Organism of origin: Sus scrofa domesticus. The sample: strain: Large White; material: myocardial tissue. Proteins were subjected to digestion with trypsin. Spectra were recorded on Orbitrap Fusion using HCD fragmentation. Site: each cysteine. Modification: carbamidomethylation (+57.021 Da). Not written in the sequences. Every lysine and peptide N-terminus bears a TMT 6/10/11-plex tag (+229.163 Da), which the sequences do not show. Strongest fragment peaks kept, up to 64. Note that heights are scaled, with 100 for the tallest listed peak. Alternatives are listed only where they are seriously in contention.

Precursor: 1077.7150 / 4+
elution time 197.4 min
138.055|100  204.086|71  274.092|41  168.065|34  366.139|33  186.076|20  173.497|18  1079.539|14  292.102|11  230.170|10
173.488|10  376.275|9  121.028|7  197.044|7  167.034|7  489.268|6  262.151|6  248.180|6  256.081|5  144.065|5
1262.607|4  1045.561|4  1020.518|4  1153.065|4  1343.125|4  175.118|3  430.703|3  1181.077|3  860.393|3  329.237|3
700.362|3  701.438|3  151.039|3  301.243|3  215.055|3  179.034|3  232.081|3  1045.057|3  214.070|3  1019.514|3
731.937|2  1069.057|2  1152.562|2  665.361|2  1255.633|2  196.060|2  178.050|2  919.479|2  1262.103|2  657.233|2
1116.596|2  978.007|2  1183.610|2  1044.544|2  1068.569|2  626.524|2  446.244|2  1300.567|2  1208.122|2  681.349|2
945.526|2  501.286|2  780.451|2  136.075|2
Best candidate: VCPNCPLLAPLN[+2350.8304]DSR at M+2 (very likely, 90%)
Mods: an N-glycan of composition HexNAc4Hex5Fuc1NeuAc2 on N12
Cleavages seen: 7 of 14
Order not shown by the fragments: P3-N4, P6-L8, A9-D13
Ion assignments:
| m/z | ion |
|---|---|
| 138.055 | oxonium HexNAc fragment |
| 144.065 | oxonium HexNAc fragment |
| 168.065 | oxonium HexNAc-2H2O |
| 175.118 | y1 |
| 186.076 | oxonium HexNAc-H2O |
| 204.086 | oxonium HexNAc |
| 230.170 | whole tag |
| 262.151 | y2 |
| 274.092 | oxonium NeuAc-H2O |
| 292.102 | oxonium NeuAc |
| 301.243 | a1 |
| 329.237 | b1 |
| 366.139 | oxonium HexHexNAc |
| 489.268 | b2 |
| 657.233 | oxonium HexHexNAcNeuAc |
| 700.362 | b4 |
| 860.393 | b5 |
| 978.007 | Y0^2 |
| 1079.539 | Y1^2 |
| 1152.562 | Y1+Fuc^2 |
| 1153.065 | Y1+Fuc^2 isotope |
| 1181.077 | Y2^2 |
| 1183.610 | b8 |
| 1255.633 | y11 |
| 1262.103 | Y3^2 |
| 1262.607 | Y3^2 isotope |
| 1343.125 | Y4^2 |